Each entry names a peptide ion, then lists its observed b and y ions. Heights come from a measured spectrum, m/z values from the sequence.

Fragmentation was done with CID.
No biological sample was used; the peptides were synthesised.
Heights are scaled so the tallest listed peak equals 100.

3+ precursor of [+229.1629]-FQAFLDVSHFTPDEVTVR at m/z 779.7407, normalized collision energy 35
375.235=2 (y3)
377.239=3 (b1)
474.303=12 (y4)
505.297=6 (b2)
576.334=14 (b3)
600.804=18 (y10 2+)
603.346=39 (y5)
637.840=31 (b9 2+)
644.320=7 (y11 2+)
693.854=16 (y12 2+)
711.374=37 (b10 2+)
718.373=5 (y6)
723.403=22 (b4)
751.368=3 (y13 2+)
761.898=31 (b11 2+)
810.425=1 (b12 2+)
815.426=95 (y7)
836.487=15 (b5)
867.938=15 (b13 2+)
881.444=2 (y15 2+)
916.473=100 (y8)
932.459=15 (b14 2+)
951.514=79 (b6)
980.992=2 (y17 2+)
981.994=8 (b15 2+)
1032.517=3 (b16 2+)
1050.582=32 (b7)
1063.542=82 (y9)
1082.052=4 (b17 2+)
1137.614=54 (b8)
1200.601=12 (y10)
1274.673=2 (b9)
1287.633=7 (y11)

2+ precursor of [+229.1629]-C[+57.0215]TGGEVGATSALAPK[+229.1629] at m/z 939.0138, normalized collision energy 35
376.276=17 (y1)
390.201=5 (b1)
473.328=100 (y2)
491.249=3 (b2)
522.816=2 (y9 2+)
544.366=24 (y3)
548.270=2 (b3)
605.291=3 (b4)
657.450=8 (y4)
728.487=6 (y5)
734.334=26 (b5)
815.519=9 (y6)
833.402=22 (b6)
890.424=11 (b7)
916.567=15 (y7)
961.461=13 (b8)
987.604=3 (y8)
1044.625=20 (y9)
1062.509=10 (b9)
1143.693=11 (y10)
1149.541=7 (b10)
1220.578=17 (b11)
1272.736=1 (y11)
1329.758=3 (y12)
1333.662=43 (b12)
1386.779=8 (y13)
1404.699=95 (b13)
1487.827=6 (y14)
1501.752=2 (b14)

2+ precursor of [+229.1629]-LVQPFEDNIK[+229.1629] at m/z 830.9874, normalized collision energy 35
343.254=24 (b1)
376.276=18 (y1)
442.323=30 (b2)
489.360=7 (y2)
546.300=2 (y7 2+)
570.381=53 (b3)
603.403=51 (y3)
718.430=13 (y4)
814.502=4 (b5)
847.472=6 (y5)
943.545=9 (b6)
994.541=5 (y6)
1058.572=47 (b7)
1091.593=100 (y7)
1172.615=8 (b8)
1219.652=11 (y8)
1285.699=11 (b9)
1318.720=23 (y9)

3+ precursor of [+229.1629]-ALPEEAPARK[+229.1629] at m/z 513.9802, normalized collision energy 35
301.207=6 (b1)
350.737=4 (y4 2+)
376.276=6 (y1)
386.256=100 (y5 2+)
414.291=15 (b2)
450.777=32 (y6 2+)
563.825=18 (y8 2+)
582.832=3 (b9 2+)
620.367=8 (y9 2+)
640.387=18 (b4)
700.467=1 (y4)
769.429=36 (b5)
771.504=2 (y5)
840.466=5 (b6)

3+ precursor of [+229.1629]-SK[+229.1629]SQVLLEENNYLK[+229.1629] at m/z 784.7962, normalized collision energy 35
317.202=5 (b1)
376.276=90 (y1)
381.250=5 (b3 2+)
440.758=2 (y5 2+)
445.279=22 (b4 2+)
489.360=58 (y2)
494.813=49 (b5 2+)
505.279=3 (y6 2+)
551.355=100 (b6 2+)
569.801=3 (y7 2+)
607.897=85 (b7 2+)
626.343=31 (y8 2+)
652.423=39 (y3)
672.419=68 (b8 2+)
674.460=12 (b2)
732.419=25 (y10 2+)
736.940=64 (b9 2+)
761.492=10 (b3)
766.466=66 (y4)
793.961=32 (b10 2+)
850.983=69 (b11 2+)
880.509=31 (y5)
889.551=5 (b4)
932.514=71 (b12 2+)
988.619=25 (b5)
1009.552=27 (y6)
1018.593=3 (y13 2+)
1101.703=10 (b6)
1138.594=20 (y7)
1214.787=7 (b7)
1251.678=19 (y8)
1343.830=7 (b8)
1364.762=7 (y9)
1463.831=2 (y10)

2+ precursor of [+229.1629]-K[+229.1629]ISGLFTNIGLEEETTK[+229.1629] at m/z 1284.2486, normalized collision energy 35
376.276=10 (y1)
477.323=12 (y2)
578.371=29 (y3)
587.428=49 (b1)
660.408=8 (b8 2+)
700.512=26 (b2)
707.414=20 (y4)
716.950=5 (b9 2+)
732.393=1 (y11 2+)
745.461=7 (b10 2+)
787.544=16 (b3)
802.003=2 (b11 2+)
836.456=32 (y5)
844.566=16 (b4)
862.469=1 (y13 2+)
866.524=6 (b12 2+)
931.045=7 (b13 2+)
957.650=37 (b5)
965.499=21 (y6)
991.038=1 (y16 2+)
995.567=13 (b14 2+)
1046.091=5 (b15 2+)
1078.583=18 (y7)
1096.614=5 (b16 2+)
1104.718=30 (b6)
1135.604=100 (y8)
1205.766=97 (b7)
1248.688=36 (y9)
1319.809=54 (b8)
1362.731=31 (y10)
1432.893=70 (b9)
1463.779=38 (y11)
1489.914=19 (b10)
1602.998=31 (b11)
1610.848=49 (y12)
1723.932=9 (y13)
1732.041=41 (b12)
1780.953=28 (y14)
1861.083=31 (b13)
1867.985=51 (y15)
1981.069=39 (y16)
1990.126=39 (b14)

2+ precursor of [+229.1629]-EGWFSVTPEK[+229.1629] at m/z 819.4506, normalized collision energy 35
359.213=11 (b1)
376.276=25 (y1)
416.234=10 (b2)
505.318=3 (y2)
602.314=100 (b3)
703.419=46 (y4)
749.382=25 (b4)
802.487=12 (y5)
836.414=23 (b5)
889.519=32 (y6)
935.482=29 (b6)
1036.530=67 (b7)
1222.667=4 (y8)
1262.625=13 (b9)
1279.688=12 (y9)

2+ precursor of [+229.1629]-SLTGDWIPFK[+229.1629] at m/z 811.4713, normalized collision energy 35
317.202=4 (b1)
376.276=12 (y1)
430.286=4 (b2)
523.344=3 (y2)
531.334=6 (b3)
588.355=3 (b4)
620.397=100 (y3)
703.382=65 (b5)
733.481=12 (y4)
889.462=23 (b6)
919.560=34 (y5)
1002.546=53 (b7)
1034.587=2 (y6)
1091.609=6 (y7)
1192.656=6 (y8)
1246.667=3 (b9)
1305.740=2 (y9)

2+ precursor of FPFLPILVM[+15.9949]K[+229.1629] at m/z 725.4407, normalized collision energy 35
245.128=10 (b2)
376.276=8 (y1)
392.197=13 (b3)
473.304=12 (y6 2+)
505.281=23 (b4)
523.311=14 (y2)
529.846=7 (y7 2+)
602.334=2 (b5)
603.380=3 (y8 2+)
622.380=18 (y3)
651.906=6 (y9 2+)
715.418=4 (b6)
735.464=9 (y4)
828.502=7 (b7)
848.548=4 (y5)
927.570=6 (b8)
945.600=100 (y6)
1058.684=5 (y7)
1074.606=2 (b9)
1205.753=3 (y8)

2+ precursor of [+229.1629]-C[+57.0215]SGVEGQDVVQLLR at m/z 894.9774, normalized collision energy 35
288.203=1 (y2)
390.201=18 (b1)
401.287=3 (y3)
477.233=10 (b2)
529.346=9 (y4)
534.254=17 (b3)
628.414=11 (y5)
633.323=36 (b4)
700.381=5 (y13 2+)
727.482=98 (y6)
762.365=60 (b5)
819.387=11 (b6)
842.509=11 (y7)
947.445=11 (b7)
970.568=4 (y8)
1027.589=59 (y9)
1062.472=100 (b8)
1156.632=38 (y10)
1161.541=19 (b9)
1255.700=7 (y11)
1260.609=23 (b10)
1312.722=19 (y12)
1388.668=12 (b11)
1399.754=31 (y13)
1501.752=11 (b12)
1614.836=17 (b13)

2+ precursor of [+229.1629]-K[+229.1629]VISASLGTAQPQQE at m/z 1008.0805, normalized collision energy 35
501.230=43 (y4)
579.387=2 (b7 2+)
587.428=4 (b1)
607.897=2 (b8 2+)
629.289=4 (y5)
658.421=6 (b9 2+)
686.497=5 (b2)
693.940=6 (b10 2+)
700.326=1 (y6)
757.969=42 (b11 2+)
799.581=9 (b3)
806.495=3 (b12 2+)
858.395=5 (y8)
870.525=12 (b13 2+)
886.613=4 (b4)
934.554=30 (b14 2+)
957.650=9 (b5)
971.479=3 (y9)
1044.682=8 (b6)
1058.511=2 (y10)
1129.548=2 (y11)
1157.766=15 (b7)
1214.787=7 (b8)
1216.580=2 (y12)
1315.835=12 (b9)
1386.872=21 (b10)
1514.931=100 (b11)
1740.042=1 (b13)